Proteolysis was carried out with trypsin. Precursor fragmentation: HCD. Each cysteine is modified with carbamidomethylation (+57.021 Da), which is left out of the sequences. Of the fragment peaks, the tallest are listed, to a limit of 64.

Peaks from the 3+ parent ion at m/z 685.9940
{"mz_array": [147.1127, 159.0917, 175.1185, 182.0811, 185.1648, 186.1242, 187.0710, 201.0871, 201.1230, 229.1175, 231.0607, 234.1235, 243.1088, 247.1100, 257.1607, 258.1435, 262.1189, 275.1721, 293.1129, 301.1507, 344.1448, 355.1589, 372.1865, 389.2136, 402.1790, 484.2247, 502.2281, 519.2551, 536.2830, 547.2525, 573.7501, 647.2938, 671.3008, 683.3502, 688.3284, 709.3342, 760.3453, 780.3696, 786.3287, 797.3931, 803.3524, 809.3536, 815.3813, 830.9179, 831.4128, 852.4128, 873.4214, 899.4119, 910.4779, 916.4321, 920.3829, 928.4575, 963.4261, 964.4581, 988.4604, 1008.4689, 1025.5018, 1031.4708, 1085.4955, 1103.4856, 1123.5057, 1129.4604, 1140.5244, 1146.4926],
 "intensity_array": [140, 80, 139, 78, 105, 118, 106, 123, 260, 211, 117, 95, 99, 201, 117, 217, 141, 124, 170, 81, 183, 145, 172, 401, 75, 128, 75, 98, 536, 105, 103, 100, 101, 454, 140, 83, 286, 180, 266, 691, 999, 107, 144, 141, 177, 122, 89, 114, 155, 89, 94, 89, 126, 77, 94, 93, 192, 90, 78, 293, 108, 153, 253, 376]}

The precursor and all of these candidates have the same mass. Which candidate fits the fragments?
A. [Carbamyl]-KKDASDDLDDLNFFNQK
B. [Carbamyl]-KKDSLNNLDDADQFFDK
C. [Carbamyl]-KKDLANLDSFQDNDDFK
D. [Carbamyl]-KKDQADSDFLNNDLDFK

A = [Carbamyl]-KKDASDDLDDLNFFNQK.

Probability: 99%
Annotated peaks: 803.3524 [b7] | 797.3931 [y6] | 536.2830 [y4] | 683.3502 [y5] | 389.2136 [y3] | 1146.4926 [b10] | 786.3287 [b7-NH3] | 201.1230 [int DL-CO] | 1140.5244 [y9] | 258.1435 [y2-NH3] | 229.1175 [int DL] | 1025.5018 [y8] | 344.1448 [int DDL] | 780.3696 [y6-NH3] | 372.1865 [y3-NH3] | 910.4779 [y7] | 1129.4604 [b10-NH3] | 262.1189 [int NF] | 147.1127 [y1] | 688.3284 [b6] | 275.1721 [y2] | 231.0607 [int DD] | 257.1607 [y2-H2O] | 899.4119 [b8-NH3] | 1123.5057 [y9-NH3] | 187.0710 [int DA] | 573.7501 [b10^2+] | 671.3008 [b6-NH3] | 243.1088 [int NQ] | 519.2551 [y4-NH3] | 234.1235 [int NF-CO] | 1008.4689 [y8-NH3] | 1031.4708 [b9] | 916.4321 [b8] | 402.1790 [b7^2+]